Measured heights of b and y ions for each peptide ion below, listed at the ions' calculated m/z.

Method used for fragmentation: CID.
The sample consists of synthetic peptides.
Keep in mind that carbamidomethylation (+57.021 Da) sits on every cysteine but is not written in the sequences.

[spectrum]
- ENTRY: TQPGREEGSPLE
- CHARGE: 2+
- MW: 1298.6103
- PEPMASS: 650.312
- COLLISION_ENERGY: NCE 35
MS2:
230.114  14 [b2]
261.145  1 [y2]
327.166  1 [b3]
335.169  1 [b6^2+]
358.197  15 [y3]
384.188  1 [b4]
428.201  2 [b8^2+]
445.229  2 [y4]
471.717  1 [b9^2+]
487.233  1 [y9^2+]
502.251  3 [y5]
520.244  3 [b10^2+]
535.759  100 [y10^2+]
540.289  2 [b5]
576.786  25 [b11^2+]
599.789  1 [y11^2+]
631.293  3 [y6]
669.331  2 [b6]
760.336  1 [y7]
798.374  5 [b7]
855.396  3 [b8]
916.437  1 [y8]
942.428  21 [b9]
973.458  1 [y9]
1039.480  1 [b10]
1070.511  78 [y10]
1152.564  1 [b11]
1198.570  1 [y11]

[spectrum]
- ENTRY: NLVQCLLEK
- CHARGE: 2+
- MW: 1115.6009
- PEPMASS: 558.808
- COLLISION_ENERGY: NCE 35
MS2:
228.134  29 [b2]
251.665  1 [y4^2+]
276.155  7 [y2]
327.203  44 [b3]
331.681  1 [y5^2+]
389.239  7 [y3]
395.710  1 [y6^2+]
445.244  11 [y7^2+]
455.261  4 [b4]
502.324  12 [y4]
615.292  2 [b5]
662.354  24 [y5]
728.376  4 [b6]
790.413  95 [y6]
841.460  6 [b7]
889.481  100 [y7]
970.503  6 [b8]
1002.565  1 [y8]

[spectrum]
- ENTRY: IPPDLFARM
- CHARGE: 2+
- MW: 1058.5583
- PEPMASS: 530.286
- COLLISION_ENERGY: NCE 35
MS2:
150.058  1 [y1]
211.144  8 [b2]
262.636  1 [y4^2+]
306.159  1 [y2]
308.197  1 [b3]
319.178  1 [y5^2+]
376.692  1 [y6^2+]
377.197  1 [y3]
423.224  1 [b4]
425.218  11 [y7^2+]
455.761  6 [b8^2+]
473.744  100 [y8^2+]
524.265  2 [y4]
536.308  1 [b5]
637.349  2 [y5]
683.376  1 [b6]
752.376  1 [y6]
754.413  1 [b7]
849.429  43 [y7]
910.515  1 [b8]
946.482  1 [y8]

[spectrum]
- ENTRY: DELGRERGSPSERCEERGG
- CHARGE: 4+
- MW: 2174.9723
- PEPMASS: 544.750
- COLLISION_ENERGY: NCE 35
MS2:
209.606  2 [y4^2+]
245.077  32 [b2]
274.127  1 [y5^2+]
286.145  4 [b5^2+]
286.147  4 [b7^3+]
288.464  1 [y7^3+]
289.162  27 [y3]
305.154  1 [b8^3+]
331.479  1 [y8^3+]
334.165  1 [b9^3+]
354.142  8 [y6^2+]
358.161  2 [b3]
360.489  1 [y9^3+]
366.516  4 [b10^3+]
415.182  5 [b4]
418.204  80 [y4]
421.851  5 [y11^3+]
428.717  33 [b7^2+]
438.541  4 [b12^3+]
457.228  14 [b8^2+]
492.892  48 [y13^3+]
496.714  29 [y8^2+]
535.906  39 [y14^3+]
540.230  1 [y9^2+]
543.918  1 [b14^3+]
547.247  11 [y5]
549.270  13 [b10^2+]
571.283  13 [b5]
586.932  71 [b15^3+]
588.757  42 [y10^2+]
592.786  37 [b11^2+]
606.947  23 [y16^3+]
629.947  66 [b16^3+]
632.273  19 [y11^2+]
644.642  14 [y17^3+]
657.308  100 [b12^2+]
660.784  88 [y12^2+]
681.980  16 [b17^3+]
687.656  8 [y18^3+]
700.326  20 [b6]
707.278  58 [y6]
735.358  15 [b13^2+]
803.355  2 [y14^2+]
815.374  1 [b14^2+]
856.427  1 [b7]
863.379  1 [y7]
879.895  1 [b15^2+]
881.406  1 [y15^2+]
913.449  1 [b8]
944.416  1 [b16^2+]
966.459  1 [y17^2+]
992.421  1 [y8]
1000.481  1 [b9]
1022.467  1 [b17^2+]
1176.506  1 [y10]
1313.608  1 [b12]

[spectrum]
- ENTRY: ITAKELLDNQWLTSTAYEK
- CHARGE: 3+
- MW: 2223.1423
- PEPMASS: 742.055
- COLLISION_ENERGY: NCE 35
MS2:
215.139  1 [b2]
272.160  1 [b5^2+]
276.155  3 [y2]
286.176  1 [b3]
385.245  1 [b7^2+]
400.195  1 [y7^2+]
414.271  2 [b4]
439.219  14 [y3]
442.758  1 [b8^2+]
456.737  2 [y8^2+]
510.256  13 [y4]
543.314  3 [b5]
549.777  13 [y9^2+]
563.809  22 [b10^2+]
611.304  14 [y5]
613.806  3 [y10^2+]
656.398  44 [b6]
656.848  44 [b11^2+]
670.828  6 [y11^2+]
698.336  38 [y6]
713.390  70 [b12^2+]
728.341  7 [y12^2+]
763.914  16 [b13^2+]
769.482  15 [b7]
784.883  7 [y13^2+]
799.383  100 [y7]
807.430  3 [b14^2+]
841.425  3 [y14^2+]
857.954  6 [b15^2+]
884.509  17 [b8]
893.473  11 [b16^2+]
905.947  1 [y15^2+]
912.467  69 [y8]
975.004  3 [b17^2+]
998.552  4 [b9]
1005.513  6 [y17^2+]
1056.036  2 [y18^2+]
1098.547  27 [y9]
1126.610  16 [b10]
1226.605  1 [y10]
1312.690  4 [b11]
1340.648  1 [y11]
1425.774  1 [b12]

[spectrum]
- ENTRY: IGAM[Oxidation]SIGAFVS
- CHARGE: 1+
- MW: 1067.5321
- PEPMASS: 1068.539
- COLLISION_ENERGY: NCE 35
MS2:
352.187  1 [y3]
389.185  11 [b4]
423.224  1 [y4]
476.217  6 [b5]
480.245  1 [y5]
589.301  11 [b6]
593.329  6 [y6]
646.323  4 [b7]
680.361  6 [y7]
717.360  19 [b8]
827.397  4 [y8]
864.428  46 [b9]
898.434  3 [y9]
955.455  1 [y10]
963.497  100 [b10]

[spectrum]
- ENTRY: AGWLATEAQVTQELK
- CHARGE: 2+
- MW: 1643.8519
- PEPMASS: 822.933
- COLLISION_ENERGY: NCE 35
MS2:
260.197  6 [y2]
315.145  16 [b3]
389.239  16 [y3]
423.240  1 [y7^2+]
428.229  18 [b4]
499.266  33 [b5]
517.298  34 [y4]
523.280  1 [y9^2+]
573.804  2 [y10^2+]
600.314  13 [b6]
609.322  1 [y11^2+]
618.346  83 [y5]
665.864  8 [y12^2+]
717.414  44 [y6]
729.357  24 [b7]
758.904  13 [y13^2+]
787.415  3 [y14^2+]
800.394  30 [b8]
845.473  53 [y7]
916.510  100 [y8]
928.452  22 [b9]
1027.521  54 [b10]
1045.552  53 [y9]
1128.568  33 [b11]
1146.600  89 [y10]
1217.637  56 [y11]
1256.627  18 [b12]
1330.721  9 [y12]
1385.670  13 [b13]
1498.754  34 [b14]
1516.801  1 [y13]

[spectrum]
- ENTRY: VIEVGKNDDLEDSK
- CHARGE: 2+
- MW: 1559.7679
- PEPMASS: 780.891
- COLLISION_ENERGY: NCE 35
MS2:
234.145  19 [y2]
342.202  26 [b3]
349.172  15 [y3]
411.180  1 [y7^2+]
428.232  1 [b8^2+]
441.271  7 [b4]
478.214  10 [y4]
498.292  4 [b5]
532.249  4 [y9^2+]
542.288  1 [b10^2+]
560.759  12 [y10^2+]
591.298  55 [y5]
606.809  1 [b11^2+]
610.294  49 [y11^2+]
626.387  8 [b6]
664.322  1 [b12^2+]
674.815  63 [y12^2+]
706.325  30 [y6]
707.838  1 [b13^2+]
731.357  22 [y13^2+]
740.430  10 [b7]
821.352  13 [y7]
855.457  22 [b8]
935.395  67 [y8]
970.484  45 [b9]
1063.490  23 [y9]
1083.568  7 [b10]
1120.512  100 [y10]
1212.611  12 [b11]
1219.580  34 [y11]
1327.638  62 [b12]
1348.623  20 [y12]
1414.670  6 [b13]
1461.707  1 [y13]